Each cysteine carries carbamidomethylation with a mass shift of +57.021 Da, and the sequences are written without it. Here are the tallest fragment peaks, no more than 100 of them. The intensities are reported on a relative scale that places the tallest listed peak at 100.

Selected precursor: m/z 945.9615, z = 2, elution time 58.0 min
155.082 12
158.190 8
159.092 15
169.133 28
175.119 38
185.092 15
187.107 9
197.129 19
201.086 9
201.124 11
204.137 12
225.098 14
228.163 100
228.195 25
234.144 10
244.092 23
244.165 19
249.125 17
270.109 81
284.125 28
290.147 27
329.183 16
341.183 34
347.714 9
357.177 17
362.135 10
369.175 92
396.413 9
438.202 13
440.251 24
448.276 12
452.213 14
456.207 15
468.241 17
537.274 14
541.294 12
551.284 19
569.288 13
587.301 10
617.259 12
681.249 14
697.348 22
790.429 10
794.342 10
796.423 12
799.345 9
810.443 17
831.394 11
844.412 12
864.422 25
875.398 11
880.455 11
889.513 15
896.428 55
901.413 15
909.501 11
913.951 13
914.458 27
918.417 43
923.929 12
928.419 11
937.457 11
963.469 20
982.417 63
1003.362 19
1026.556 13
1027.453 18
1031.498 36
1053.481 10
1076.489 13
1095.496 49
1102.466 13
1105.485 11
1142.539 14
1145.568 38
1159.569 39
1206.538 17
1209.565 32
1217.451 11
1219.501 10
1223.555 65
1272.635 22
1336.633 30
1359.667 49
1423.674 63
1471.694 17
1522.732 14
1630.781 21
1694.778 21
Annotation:
175.119 y1
290.147 y2
681.249 y5
794.342 y6
982.417 y8
1095.496 y9
1223.555 y10
1336.633 y11
1423.674 y12
1522.732 y13
1694.778 y15
896.428 y16²⁺
197.129 b2
369.175 b4
468.241 b5
796.423 b8
909.501 b9
918.417 y8-CH4SO
1031.498 y9-CH4SO
1206.538 y10-NH3
1272.635 y11-CH4SO
1359.667 y12-CH4SO
1630.781 y15-CH4SO
864.422 y16-CH4SO²⁺
537.274 b6-H2O
169.133 a2
341.183 a4
440.251 a5
937.457 prec-NH3²⁺
270.109 PGD internal
329.183 SLQ internal
456.207 PGDVS internal
569.288 PGDVSL internal
Interpretation: VPGDVSLQLSTLEM(ox)DDR (confident)
PTMs: oxidation on M14
Elemental formula: C78H131N21O31S
Monoisotopic mass: 1889.9041 Da
Precursor error: +2.3 ppm
Share of listed intensity explained: 53%
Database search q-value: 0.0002
Stretches of unproven order: G3-D4, S10-T11, E13-D15

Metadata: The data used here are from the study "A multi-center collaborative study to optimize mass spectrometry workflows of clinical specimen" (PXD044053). Biological source: Homo sapiens. The protease here was trypsin. Method used for fragmentation: HCD.